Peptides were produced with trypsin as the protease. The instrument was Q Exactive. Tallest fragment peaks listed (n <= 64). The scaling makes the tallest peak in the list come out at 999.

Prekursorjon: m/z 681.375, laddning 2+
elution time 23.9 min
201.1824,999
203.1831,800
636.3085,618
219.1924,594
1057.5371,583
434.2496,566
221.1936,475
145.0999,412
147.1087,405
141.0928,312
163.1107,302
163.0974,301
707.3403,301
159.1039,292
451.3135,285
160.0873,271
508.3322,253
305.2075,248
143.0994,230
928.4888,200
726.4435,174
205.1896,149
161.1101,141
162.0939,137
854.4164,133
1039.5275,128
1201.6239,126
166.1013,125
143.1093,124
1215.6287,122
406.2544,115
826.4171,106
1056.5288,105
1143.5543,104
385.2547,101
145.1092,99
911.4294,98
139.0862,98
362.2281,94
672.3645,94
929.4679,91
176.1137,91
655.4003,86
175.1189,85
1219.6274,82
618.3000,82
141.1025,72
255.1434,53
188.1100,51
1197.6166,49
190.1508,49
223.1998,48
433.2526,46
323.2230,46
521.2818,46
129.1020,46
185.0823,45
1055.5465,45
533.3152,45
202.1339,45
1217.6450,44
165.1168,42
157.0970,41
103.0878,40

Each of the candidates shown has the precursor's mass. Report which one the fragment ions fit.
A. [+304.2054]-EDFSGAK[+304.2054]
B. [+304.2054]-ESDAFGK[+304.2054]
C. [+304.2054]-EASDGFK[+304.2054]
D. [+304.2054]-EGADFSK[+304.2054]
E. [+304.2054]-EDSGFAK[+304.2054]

Answer: B
In terms of matched b and y ions, the counts are 4 for A, 11 for B, 6 for C, 4 for D and 6 for E.

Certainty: confident
Interpreted peaks: 636.3085 = b3, 434.2496 = b1, 707.3403 = b4, 451.3135 = y1, 508.3322 = y2, 305.2075 = tag ion, 928.4888 = y6, 726.4435 = y4, 854.4164 = b5, 406.2544 = a1, 826.4171 = a5, 911.4294 = b6, 672.3645 = parent-H2O^2, 655.4003 = y3, 618.3000 = b3-H2O, 521.2818 = b2